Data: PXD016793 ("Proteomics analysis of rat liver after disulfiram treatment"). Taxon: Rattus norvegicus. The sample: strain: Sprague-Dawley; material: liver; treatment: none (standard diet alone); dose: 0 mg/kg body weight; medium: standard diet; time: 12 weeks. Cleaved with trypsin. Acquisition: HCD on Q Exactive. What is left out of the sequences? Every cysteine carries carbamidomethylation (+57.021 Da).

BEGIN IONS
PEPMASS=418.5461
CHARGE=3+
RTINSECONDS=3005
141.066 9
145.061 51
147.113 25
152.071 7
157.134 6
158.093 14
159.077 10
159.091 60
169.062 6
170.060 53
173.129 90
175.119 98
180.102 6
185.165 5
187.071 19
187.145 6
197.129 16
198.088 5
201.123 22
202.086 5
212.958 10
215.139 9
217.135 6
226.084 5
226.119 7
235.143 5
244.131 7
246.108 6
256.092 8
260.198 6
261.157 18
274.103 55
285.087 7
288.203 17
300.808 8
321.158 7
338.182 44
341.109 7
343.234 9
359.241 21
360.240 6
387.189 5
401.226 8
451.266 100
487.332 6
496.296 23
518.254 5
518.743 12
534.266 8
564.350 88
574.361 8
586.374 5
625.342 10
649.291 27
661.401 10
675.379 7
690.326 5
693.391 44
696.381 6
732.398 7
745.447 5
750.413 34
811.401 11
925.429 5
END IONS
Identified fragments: 175.119 is y(1) +R, 288.203 is y(2) +I, 359.241 is y(3) +A, 496.296 is y(4) +H, 625.342 is y(5) +E, 696.381 is y(6) +A, 811.401 is y(7) +D, 201.123 is b(2) +SL, 158.093 is y(1)-NH3, 518.254 is y(9)-H2O(2+), 518.743 is y(9)-NH3(2+), 173.129 is a(2)
Proposed sequence: SLQNDAEHAIR
Confidence: secure
Mods: none | Monoisotopic mass: 1252.6160 Da | Share of listed intensity explained: 27%